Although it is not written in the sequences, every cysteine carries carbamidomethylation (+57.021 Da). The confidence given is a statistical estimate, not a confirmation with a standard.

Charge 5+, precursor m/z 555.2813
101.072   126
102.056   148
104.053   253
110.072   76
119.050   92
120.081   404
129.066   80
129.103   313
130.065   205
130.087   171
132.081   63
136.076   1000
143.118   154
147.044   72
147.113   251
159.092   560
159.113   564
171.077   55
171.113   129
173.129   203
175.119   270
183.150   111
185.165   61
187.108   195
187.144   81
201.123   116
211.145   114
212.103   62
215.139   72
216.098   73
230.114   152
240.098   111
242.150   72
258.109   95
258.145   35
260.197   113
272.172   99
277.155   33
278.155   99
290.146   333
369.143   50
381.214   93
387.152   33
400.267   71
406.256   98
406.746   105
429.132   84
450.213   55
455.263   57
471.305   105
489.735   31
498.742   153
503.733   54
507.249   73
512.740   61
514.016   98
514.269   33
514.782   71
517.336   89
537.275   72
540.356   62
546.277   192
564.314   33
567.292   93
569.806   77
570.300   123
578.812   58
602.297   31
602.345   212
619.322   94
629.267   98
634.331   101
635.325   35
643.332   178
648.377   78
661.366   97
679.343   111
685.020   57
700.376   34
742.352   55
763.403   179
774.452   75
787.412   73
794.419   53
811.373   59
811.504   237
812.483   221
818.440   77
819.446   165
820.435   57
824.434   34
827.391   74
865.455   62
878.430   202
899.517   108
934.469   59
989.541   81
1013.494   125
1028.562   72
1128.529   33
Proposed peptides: {"SVISHSVTSDMQTIEQESPIMAKPR with an M+1 precursor": "very likely"}
Mods: none
Formula: C116H195N33O41S2
Protein match: ADP-ribosylation factor GTPase-activating protein 3 (ARFGAP3, Q9NP61)
Protein positions: 314-338
Organism: Homo sapiens
Residues whose order the peaks leave open: S1-V2, I3-D10, M11-I14, P19-I20
Matched peaks: {"Q immonium": 101.07, "E immonium": 102.06, "M immonium": 104.05, "H immonium": 110.07, "a2": 159.11, "y1": 175.12, "b2": 187.11, "y2": 272.17, "EQE-H2O internal": 369.14, "EQE internal": 387.15, "y3": 400.27, "y7^2+": 406.75, "y4": 471.31, "b10^2+": 507.25, "y9^2+": 514.78, "y10-H2O^2+": 569.81, "y10-NH3^2+": 570.30, "y10^2+": 578.81, "y5": 602.35, "y11-H2O^2+": 634.33, "y11^2+": 643.33, "y7": 812.48, "y8": 899.52, "b10": 1013.49, "y9": 1028.56}

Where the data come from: Organism(s): Homo sapiens. Recorded for this sample: material: kidney tissue; method: LC-MS/MS, Q Exactive HF. Proteolysis: trypsin. Frag. method: HCD.